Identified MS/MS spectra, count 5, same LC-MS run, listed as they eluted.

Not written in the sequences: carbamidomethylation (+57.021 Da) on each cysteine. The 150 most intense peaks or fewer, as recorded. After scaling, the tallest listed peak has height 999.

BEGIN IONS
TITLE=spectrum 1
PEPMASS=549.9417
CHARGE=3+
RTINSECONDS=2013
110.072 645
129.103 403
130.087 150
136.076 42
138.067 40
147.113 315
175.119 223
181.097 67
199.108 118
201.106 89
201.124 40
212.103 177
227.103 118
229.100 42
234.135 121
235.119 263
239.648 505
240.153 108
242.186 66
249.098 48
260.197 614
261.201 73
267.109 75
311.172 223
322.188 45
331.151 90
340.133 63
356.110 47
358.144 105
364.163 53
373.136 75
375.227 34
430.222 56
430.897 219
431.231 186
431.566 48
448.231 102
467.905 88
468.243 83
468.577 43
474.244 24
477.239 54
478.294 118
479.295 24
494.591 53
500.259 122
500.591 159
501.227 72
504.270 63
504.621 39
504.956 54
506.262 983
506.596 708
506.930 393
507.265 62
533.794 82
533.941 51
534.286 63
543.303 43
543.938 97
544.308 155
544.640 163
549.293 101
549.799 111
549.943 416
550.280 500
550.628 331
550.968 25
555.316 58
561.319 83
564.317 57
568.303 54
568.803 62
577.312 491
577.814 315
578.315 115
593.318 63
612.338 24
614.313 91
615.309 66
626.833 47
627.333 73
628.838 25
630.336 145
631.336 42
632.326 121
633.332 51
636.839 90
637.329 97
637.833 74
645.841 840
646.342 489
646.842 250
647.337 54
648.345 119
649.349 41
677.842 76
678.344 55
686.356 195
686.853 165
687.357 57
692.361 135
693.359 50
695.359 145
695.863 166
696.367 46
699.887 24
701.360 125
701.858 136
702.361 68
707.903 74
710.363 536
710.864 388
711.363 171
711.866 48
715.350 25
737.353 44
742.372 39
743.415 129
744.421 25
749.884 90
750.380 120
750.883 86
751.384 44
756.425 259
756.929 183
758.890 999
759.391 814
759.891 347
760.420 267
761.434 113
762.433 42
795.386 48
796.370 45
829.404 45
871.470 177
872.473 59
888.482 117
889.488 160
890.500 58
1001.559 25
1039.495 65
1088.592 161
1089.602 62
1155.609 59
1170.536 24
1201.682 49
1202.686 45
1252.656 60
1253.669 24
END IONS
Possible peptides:
- MPEHSTLMKDFRR [0.99]
Explained peaks: 110.072 is imm(H), 175.119 is y1, 201.106 is a2, 229.100 is b2, 239.648 is y3(2+), 340.133 is b3-H2O, 358.144 is b3, 364.163 is int(PEH), 430.897 is y10(3+), 431.231 is y10(3+) iso1, 431.566 is y10(3+) iso2, 478.294 is y3, 479.295 is y3 iso1, 506.262 is y12(3+), 506.596 is y12(3+) iso1, 506.930 is y12(3+) iso2, 507.265 is y12(3+) iso3, 533.794 is y8(2+), 543.938 is prec-H2O(3+), 549.943 is prec(3+), 550.280 is prec(3+) iso1, 568.303 is y9-H2O(2+), 568.803 is y9-NH3(2+), 577.312 is y9(2+), 577.814 is y9(2+) iso1, 578.315 is y9(2+) iso2, 593.318 is y4, 636.839 is y10-H2O(2+), 637.329 is y10-NH3(2+), 637.833 is y10-NH3(2+) iso1, 645.841 is y10(2+), 646.342 is y10(2+) iso1, 646.842 is y10(2+) iso2, 701.360 is y11-H2O(2+), 701.858 is y11-H2O(2+) iso1, 702.361 is y11-H2O(2+) iso2, 710.363 is y11(2+), 710.864 is y11(2+) iso1, 711.363 is y11(2+) iso2, 711.866 is y11(2+) iso3, 737.353 is b12(2+), 749.884 is y12-H2O(2+), 750.380 is y12-NH3(2+), 750.883 is y12-NH3(2+) iso1, 751.384 is y12-NH3(2+) iso2, 758.890 is y12(2+), 759.391 is y12(2+) iso1, 759.891 is y12(2+) iso2, 796.370 is b7, 1170.536 is b10

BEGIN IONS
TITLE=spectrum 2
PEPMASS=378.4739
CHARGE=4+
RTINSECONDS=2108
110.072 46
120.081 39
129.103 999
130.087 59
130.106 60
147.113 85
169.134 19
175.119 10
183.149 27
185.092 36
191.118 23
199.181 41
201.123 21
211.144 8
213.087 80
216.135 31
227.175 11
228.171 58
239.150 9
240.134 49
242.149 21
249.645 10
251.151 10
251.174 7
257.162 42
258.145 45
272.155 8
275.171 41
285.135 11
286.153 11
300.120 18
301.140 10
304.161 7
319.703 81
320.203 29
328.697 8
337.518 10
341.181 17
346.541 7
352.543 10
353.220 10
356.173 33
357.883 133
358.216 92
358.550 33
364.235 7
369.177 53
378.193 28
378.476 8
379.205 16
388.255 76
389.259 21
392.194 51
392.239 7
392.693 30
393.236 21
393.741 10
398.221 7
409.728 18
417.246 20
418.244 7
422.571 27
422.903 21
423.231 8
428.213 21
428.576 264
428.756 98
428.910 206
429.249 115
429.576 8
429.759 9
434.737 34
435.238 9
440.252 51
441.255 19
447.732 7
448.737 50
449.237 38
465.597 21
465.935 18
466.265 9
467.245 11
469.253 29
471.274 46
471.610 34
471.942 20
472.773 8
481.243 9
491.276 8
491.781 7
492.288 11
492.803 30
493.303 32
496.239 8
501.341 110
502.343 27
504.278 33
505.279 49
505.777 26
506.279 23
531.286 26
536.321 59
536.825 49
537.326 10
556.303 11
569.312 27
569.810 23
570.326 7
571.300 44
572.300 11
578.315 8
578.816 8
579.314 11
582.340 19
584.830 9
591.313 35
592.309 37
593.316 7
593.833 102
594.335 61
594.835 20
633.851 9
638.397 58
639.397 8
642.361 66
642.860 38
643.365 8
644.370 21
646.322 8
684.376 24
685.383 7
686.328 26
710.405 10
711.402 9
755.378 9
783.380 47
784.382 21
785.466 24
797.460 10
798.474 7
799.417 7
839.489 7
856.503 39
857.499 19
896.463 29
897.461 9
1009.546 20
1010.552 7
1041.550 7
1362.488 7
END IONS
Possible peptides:
- VKPDSKAFHLLQK [0.99]
Explained peaks: 110.072 is imm(H), 120.081 is imm(F), 129.103 is y1-H2O, 130.087 is y1-NH3, 130.106 is y1-H2O iso1, 147.113 is y1, 185.092 is int(PD-CO), 199.181 is int(LL-CO), 211.144 is b2-NH3, 213.087 is int(PD), 216.135 is int(SK), 227.175 is int(LL), 228.171 is b2, 242.149 is int(LQ), 251.151 is int(HL), 251.174 is y4(2+), 257.162 is y2-H2O, 258.145 is y2-NH3, 275.171 is y2, 285.135 is int(FH), 300.120 is int(PDS), 319.703 is y5(2+), 320.203 is y5(2+) iso1, 337.518 is b9(3+), 341.181 is int(KPD), 356.173 is int(AFH), 357.883 is y9(3+), 358.216 is y9(3+) iso1, 358.550 is y9(3+) iso2, 364.235 is int(HLL), 378.476 is prec(4+), 388.255 is y3, 389.259 is y3 iso1, 393.236 is y6(2+), 393.741 is y6(2+) iso1, 398.221 is int(FHL), 428.213 is int(KPDS), 428.576 is y11(3+), 428.756 is y7(2+), 428.910 is y11(3+) iso1, 440.252 is b4, 441.255 is b4 iso1, 469.253 is int(AFHL), 471.274 is y12(3+), 471.610 is y12(3+) iso1, 471.942 is y12(3+) iso2, 492.803 is y8(2+), 493.303 is y8(2+) iso1, 501.341 is y4, 502.343 is y4 iso1, 536.321 is y9(2+), 536.825 is y9(2+) iso1, 537.326 is y9(2+) iso2, 584.830 is y10-H2O(2+), 593.833 is y10(2+), 594.335 is y10(2+) iso1, 594.835 is y10(2+) iso2, 633.851 is y11-NH3(2+), 638.397 is y5, 639.397 is y5 iso1, 642.361 is y11(2+), 642.860 is y11(2+) iso1, 643.365 is y11(2+) iso2, 646.322 is int(PDSKAF), 785.466 is y6, 856.503 is y7, 857.499 is y7 iso1

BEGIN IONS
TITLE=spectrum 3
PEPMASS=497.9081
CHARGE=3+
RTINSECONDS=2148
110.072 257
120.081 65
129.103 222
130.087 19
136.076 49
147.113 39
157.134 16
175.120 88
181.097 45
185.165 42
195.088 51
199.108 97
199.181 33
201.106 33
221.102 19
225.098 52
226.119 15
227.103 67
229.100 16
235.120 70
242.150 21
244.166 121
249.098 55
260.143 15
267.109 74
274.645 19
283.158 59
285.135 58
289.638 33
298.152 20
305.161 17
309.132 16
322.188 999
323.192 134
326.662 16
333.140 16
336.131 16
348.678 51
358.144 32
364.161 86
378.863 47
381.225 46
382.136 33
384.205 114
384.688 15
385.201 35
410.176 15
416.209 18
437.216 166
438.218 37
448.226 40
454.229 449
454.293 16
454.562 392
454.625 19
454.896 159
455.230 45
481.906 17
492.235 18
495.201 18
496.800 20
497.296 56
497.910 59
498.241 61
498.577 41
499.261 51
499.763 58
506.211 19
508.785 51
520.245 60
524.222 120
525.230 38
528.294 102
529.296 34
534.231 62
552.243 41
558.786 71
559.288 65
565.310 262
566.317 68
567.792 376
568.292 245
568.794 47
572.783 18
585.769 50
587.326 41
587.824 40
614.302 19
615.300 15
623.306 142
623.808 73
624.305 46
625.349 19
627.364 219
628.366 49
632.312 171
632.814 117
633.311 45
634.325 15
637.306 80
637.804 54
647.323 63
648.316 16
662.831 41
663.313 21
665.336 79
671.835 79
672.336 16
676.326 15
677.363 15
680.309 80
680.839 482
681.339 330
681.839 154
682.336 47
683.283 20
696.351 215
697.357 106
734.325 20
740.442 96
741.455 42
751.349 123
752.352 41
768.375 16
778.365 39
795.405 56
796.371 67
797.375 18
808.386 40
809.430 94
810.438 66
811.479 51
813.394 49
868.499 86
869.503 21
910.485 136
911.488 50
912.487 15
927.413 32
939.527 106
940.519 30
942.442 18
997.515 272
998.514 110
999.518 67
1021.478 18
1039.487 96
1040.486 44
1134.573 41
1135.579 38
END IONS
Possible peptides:
- MPEHSTLMKDFR [0.99]
Explained peaks: 110.072 is imm(H), 120.081 is imm(F), 175.120 is y1, 199.108 is int(PE-CO), 201.106 is a2, 225.098 is int(HS), 227.103 is int(PE), 229.100 is b2, 249.098 is int(EH-H2O), 260.143 is int(MK), 267.109 is int(EH), 274.645 is y4-NH3(2+), 283.158 is y4(2+), 305.161 is y2-NH3, 322.188 is y2, 323.192 is y2 iso1, 333.140 is b6-H2O(2+), 348.678 is y5(2+), 358.144 is b3, 364.161 is int(PEH), 378.863 is y9(3+), 437.216 is y3, 438.218 is y3 iso1, 454.229 is y11(3+), 454.562 is y11(3+) iso1, 454.896 is y11(3+) iso2, 455.230 is y11(3+) iso3, 492.235 is prec-NH3(3+), 495.201 is b4, 497.910 is prec(3+), 498.241 is prec(3+) iso1, 498.577 is prec(3+) iso2, 552.243 is int(PEHST), 558.786 is y9-H2O(2+), 559.288 is y9-H2O(2+) iso1, 565.310 is y4, 566.317 is y4 iso1, 567.792 is y9(2+), 568.292 is y9(2+) iso1, 568.794 is y9(2+) iso2, 585.769 is b10(2+), 623.306 is y10-H2O(2+), 623.808 is y10-H2O(2+) iso1, 624.305 is y10-H2O(2+) iso2, 632.312 is y10(2+), 632.814 is y10(2+) iso1, 633.311 is y10(2+) iso2, 671.835 is y11-H2O(2+), 672.336 is y11-H2O(2+) iso1, 680.839 is y11(2+), 681.339 is y11(2+) iso1, 681.839 is y11(2+) iso2, 682.336 is y11(2+) iso3, 683.283 is b6, 696.351 is y5, 697.357 is y5 iso1, 768.375 is a7, 796.371 is b7, 797.375 is b7 iso1, 809.430 is y6, 810.438 is y6 iso1, 910.485 is y7, 911.488 is y7 iso1, 912.487 is y7 iso2, 927.413 is b8, 997.515 is y8, 998.514 is y8 iso1, 999.518 is y8 iso2, 1134.573 is y9, 1135.579 is y9 iso1

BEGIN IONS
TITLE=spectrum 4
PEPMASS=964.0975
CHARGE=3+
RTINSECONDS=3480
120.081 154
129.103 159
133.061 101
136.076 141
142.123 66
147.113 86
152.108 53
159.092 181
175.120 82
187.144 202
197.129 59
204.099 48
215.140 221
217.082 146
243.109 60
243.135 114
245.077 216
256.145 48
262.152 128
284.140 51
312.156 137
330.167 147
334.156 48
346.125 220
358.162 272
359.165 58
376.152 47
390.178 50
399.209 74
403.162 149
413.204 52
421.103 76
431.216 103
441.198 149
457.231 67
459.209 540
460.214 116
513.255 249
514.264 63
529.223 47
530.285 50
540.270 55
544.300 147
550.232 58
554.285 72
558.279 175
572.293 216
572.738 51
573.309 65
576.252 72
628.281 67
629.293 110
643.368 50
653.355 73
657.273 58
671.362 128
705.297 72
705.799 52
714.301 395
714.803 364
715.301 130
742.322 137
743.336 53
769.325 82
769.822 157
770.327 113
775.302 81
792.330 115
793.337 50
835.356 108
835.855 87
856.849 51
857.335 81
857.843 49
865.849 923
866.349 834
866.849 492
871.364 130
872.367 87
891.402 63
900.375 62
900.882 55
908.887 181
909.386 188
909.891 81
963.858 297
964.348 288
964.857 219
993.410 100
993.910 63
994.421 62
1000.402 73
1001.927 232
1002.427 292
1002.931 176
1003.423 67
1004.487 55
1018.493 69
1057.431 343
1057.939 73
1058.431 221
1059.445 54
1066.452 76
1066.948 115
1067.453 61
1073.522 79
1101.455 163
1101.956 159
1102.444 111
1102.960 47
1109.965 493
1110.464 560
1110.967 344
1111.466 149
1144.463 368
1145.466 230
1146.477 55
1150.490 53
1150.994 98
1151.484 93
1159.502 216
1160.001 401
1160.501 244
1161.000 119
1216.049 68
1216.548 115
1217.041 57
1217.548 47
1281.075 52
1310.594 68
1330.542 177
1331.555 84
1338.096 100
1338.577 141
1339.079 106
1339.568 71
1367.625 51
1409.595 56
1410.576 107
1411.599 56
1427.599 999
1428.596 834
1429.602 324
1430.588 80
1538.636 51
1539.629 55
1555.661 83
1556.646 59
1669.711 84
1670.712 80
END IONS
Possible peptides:
- LTDELVSEWFNQPWSGEENDNHSR with an M+1 precursor [0.90]
Explained peaks: 120.081 is imm(F), 159.092 is imm(W), 175.120 is y1, 187.144 is a2, 197.129 is b2-H2O, 215.140 is b2, 217.082 is int(TD), 243.109 is int(NQ), 243.135 is int(EL), 245.077 is int(DE), 256.145 is int(PW-CO), 262.152 is y2, 284.140 is int(PW), 312.156 is b3-H2O, 330.167 is b3, 334.156 is int(WF), 346.125 is int(TDE), 358.162 is int(DEL), 359.165 is int(DEL) iso1, 390.178 is int(FNQ), 399.209 is y3, 403.162 is int(SEW), 431.216 is a4, 441.198 is b4-H2O, 457.231 is int(DELV), 459.209 is b4, 460.214 is b4 iso1, 513.255 is y4, 514.264 is y4 iso1, 529.223 is y9(2+), 544.300 is a5, 550.232 is int(SEWF), 554.285 is b5-H2O, 572.293 is b5, 572.738 is y10(2+), 628.281 is y5, 643.368 is a6, 653.355 is b6-H2O, 671.362 is b6, 705.297 is y12-H2O(2+), 705.799 is y12-H2O(2+) iso1, 714.301 is y12(2+), 714.803 is y12(2+) iso1, 715.301 is y12(2+) iso2, 742.322 is y6, 769.325 is y13-H2O(2+), 769.822 is y13-NH3(2+), 770.327 is y13-NH3(2+) iso1, 835.356 is y14(2+), 835.855 is y14(2+) iso1, 871.364 is y7, 872.367 is y7 iso1, 900.375 is y15-NH3(2+), 900.882 is y15-NH3(2+) iso1, 908.887 is y15(2+), 909.386 is y15(2+) iso1, 909.891 is y15(2+) iso2, 993.410 is y16-NH3(2+), 993.910 is y16-NH3(2+) iso1, 1000.402 is y8, 1001.927 is y16(2+), 1002.427 is y16(2+) iso1, 1002.931 is y16(2+) iso2, 1057.431 is y9, 1058.431 is y9 iso1, 1066.452 is y17(2+), 1066.948 is y17(2+) iso1, 1067.453 is y17(2+) iso2, 1073.522 is b9, 1101.455 is y18-NH3(2+), 1101.956 is y18-NH3(2+) iso1, 1109.965 is y18(2+), 1110.464 is y18(2+) iso1, 1110.967 is y18(2+) iso2, 1111.466 is y18(2+) iso3, 1144.463 is y10, 1145.466 is y10 iso1, 1146.477 is y10 iso2, 1150.490 is y19-H2O(2+), 1150.994 is y19-NH3(2+), 1159.502 is y19(2+), 1160.001 is y19(2+) iso1, 1160.501 is y19(2+) iso2, 1161.000 is y19(2+) iso3, 1216.049 is y20(2+), 1216.548 is y20(2+) iso1, 1217.041 is y20(2+) iso2, 1217.548 is y20(2+) iso3, 1330.542 is y11, 1331.555 is y11 iso1, 1409.595 is y12-H2O, 1410.576 is y12-NH3, 1427.599 is y12, 1428.596 is y12 iso1, 1429.602 is y12 iso2, 1538.636 is y13-NH3, 1539.629 is y13-NH3 iso1, 1555.661 is y13, 1669.711 is y14, 1670.712 is y14 iso1

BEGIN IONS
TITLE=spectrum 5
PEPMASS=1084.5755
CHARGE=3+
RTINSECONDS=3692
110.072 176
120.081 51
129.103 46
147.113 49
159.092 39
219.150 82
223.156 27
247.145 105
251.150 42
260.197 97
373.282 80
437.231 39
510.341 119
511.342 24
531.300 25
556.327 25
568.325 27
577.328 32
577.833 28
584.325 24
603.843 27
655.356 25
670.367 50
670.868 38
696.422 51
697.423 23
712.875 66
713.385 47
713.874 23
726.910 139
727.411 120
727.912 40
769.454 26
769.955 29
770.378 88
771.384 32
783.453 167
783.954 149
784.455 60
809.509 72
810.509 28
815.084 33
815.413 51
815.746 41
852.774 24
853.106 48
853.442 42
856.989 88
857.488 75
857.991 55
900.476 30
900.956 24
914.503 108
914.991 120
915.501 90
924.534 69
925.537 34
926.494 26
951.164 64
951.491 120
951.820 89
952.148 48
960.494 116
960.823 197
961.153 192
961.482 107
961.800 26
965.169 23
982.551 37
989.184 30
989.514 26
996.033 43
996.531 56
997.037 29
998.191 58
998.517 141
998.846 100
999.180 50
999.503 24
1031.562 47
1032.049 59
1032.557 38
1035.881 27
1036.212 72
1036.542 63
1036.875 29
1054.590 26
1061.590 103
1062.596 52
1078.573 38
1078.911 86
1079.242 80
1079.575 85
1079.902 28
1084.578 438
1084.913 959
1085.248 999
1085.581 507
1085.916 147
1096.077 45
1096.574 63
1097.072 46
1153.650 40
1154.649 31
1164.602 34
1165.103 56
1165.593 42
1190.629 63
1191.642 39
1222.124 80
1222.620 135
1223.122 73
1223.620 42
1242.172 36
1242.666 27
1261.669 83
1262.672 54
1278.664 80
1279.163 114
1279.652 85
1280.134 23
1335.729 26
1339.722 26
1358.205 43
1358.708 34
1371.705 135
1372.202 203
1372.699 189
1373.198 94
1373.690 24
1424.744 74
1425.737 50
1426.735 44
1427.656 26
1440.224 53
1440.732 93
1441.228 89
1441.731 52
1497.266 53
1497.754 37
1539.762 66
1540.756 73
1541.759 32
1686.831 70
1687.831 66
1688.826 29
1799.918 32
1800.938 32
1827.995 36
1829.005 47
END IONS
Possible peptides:
- VFLSHADRKVWLLFDYAEHDLWHIIK [0.99]
Explained peaks: 110.072 is imm(H), 120.081 is imm(F), 129.103 is y1-H2O, 147.113 is y1, 159.092 is imm(W), 219.150 is a2, 223.156 is int(HI-CO), 247.145 is b2, 251.150 is int(HI), 260.197 is y2, 373.282 is y3, 437.231 is int(LWH), 510.341 is y4, 511.342 is y4 iso1, 531.300 is y8(2+), 556.327 is a5, 568.325 is b10-H2O(2+), 577.328 is b10(2+), 577.833 is b10(2+) iso1, 584.325 is b5, 655.356 is b6, 670.367 is b11(2+), 670.868 is b11(2+) iso1, 696.422 is y5, 697.423 is y5 iso1, 712.875 is y11(2+), 726.910 is b12(2+), 727.411 is b12(2+) iso1, 727.912 is b12(2+) iso2, 770.378 is b7, 771.384 is b7 iso1, 783.453 is b13(2+), 783.954 is b13(2+) iso1, 784.455 is b13(2+) iso2, 809.509 is y6, 810.509 is y6 iso1, 856.989 is b14(2+), 857.488 is b14(2+) iso1, 857.991 is b14(2+) iso2, 914.503 is b15(2+), 924.534 is y7, 925.537 is y7 iso1, 926.494 is b8, 996.033 is b16(2+), 996.531 is b16(2+) iso1, 997.037 is b16(2+) iso2, 1031.562 is b17(2+), 1054.590 is b9, 1061.590 is y8, 1062.596 is y8 iso1, 1078.573 is prec-H2O(3+), 1078.911 is prec-NH3(3+), 1079.242 is prec-NH3(3+) iso1, 1079.575 is prec-NH3(3+) iso2, 1079.902 is prec-NH3(3+) iso3, 1084.578 is prec(3+), 1084.913 is prec(3+) iso1, 1085.248 is prec(3+) iso2, 1085.581 is prec(3+) iso3, 1096.077 is b18(2+), 1096.574 is b18(2+) iso1, 1097.072 is b18(2+) iso2, 1153.650 is b10, 1154.649 is b10 iso1, 1164.602 is b19(2+), 1165.103 is b19(2+) iso1, 1190.629 is y9, 1191.642 is y9 iso1, 1222.124 is b20(2+), 1222.620 is b20(2+) iso1, 1223.122 is b20(2+) iso2, 1223.620 is b20(2+) iso3, 1261.669 is y10, 1262.672 is y10 iso1, 1278.664 is b21(2+), 1279.163 is b21(2+) iso1, 1339.722 is b11, 1371.705 is b22(2+), 1372.202 is b22(2+) iso1, 1372.699 is b22(2+) iso2, 1373.198 is b22(2+) iso3, 1424.744 is y11, 1425.737 is y11 iso1, 1426.735 is y11 iso2, 1440.224 is b23(2+), 1440.732 is b23(2+) iso1, 1441.228 is b23(2+) iso2, 1441.731 is b23(2+) iso3, 1539.762 is y12, 1540.756 is y12 iso1, 1541.759 is y12 iso2, 1686.831 is y13, 1687.831 is y13 iso1, 1688.826 is y13 iso2, 1799.918 is y14, 1827.995 is b15, 1829.005 is b15 iso1

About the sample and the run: Sampled organism(s): Homo sapiens. Peptides were generated by digestion with trypsin. Dissociation method: HCD.